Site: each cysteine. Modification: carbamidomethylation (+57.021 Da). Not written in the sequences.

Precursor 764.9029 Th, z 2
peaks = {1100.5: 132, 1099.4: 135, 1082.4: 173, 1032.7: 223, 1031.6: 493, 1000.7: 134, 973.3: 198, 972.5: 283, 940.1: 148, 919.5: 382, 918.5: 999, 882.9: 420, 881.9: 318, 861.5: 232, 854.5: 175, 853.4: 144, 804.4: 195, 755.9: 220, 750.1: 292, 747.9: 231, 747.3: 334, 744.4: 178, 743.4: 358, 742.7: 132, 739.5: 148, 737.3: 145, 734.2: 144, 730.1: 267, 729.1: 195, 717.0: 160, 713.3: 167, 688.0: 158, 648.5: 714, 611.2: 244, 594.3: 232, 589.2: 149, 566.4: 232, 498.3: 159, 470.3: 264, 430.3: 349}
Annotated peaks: {"y4": 430.3, "y7": 804.4, "y8": 861.5, "y9": 918.5, "y10": 1031.6, "b4": 498.3, "b5": 611.2, "b8": 853.4, "b10": 1099.4, "b5-NH3": 594.3, "b10-NH3": 1082.4, "a4": 470.3, "precursor-H2O++": 755.9, "y9 13C": 919.5, "y10 13C": 1032.7}
Proposed peptide: YGNYIGGQFVSPVK
Conf.: high
Mods: none
Monoisotopic mass: 1527.7722 Da
Precursor mass error: +12.5 ppm
Matched intensity: 43%
Backbone bonds with an ion: 6 of 13
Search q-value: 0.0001

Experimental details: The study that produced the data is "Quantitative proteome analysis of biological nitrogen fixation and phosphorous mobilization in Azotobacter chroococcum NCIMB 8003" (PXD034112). Cells washed in phosphate buffer, sonicated, proteins precipitated with 2D Clean-Up kit, resuspended in urea buffer; label-free LC-MS/MS on Orbitrap Fusion. Sample conditions: organism: Azotobacter chroococcum; strain: NCIMB 8003; material: cells. Enzymatic digestion was performed using trypsin. How were the spectra acquired? On Orbitrap Fusion, using CID. Fragments were measured at unit resolution, so match them within 0.5 m/z.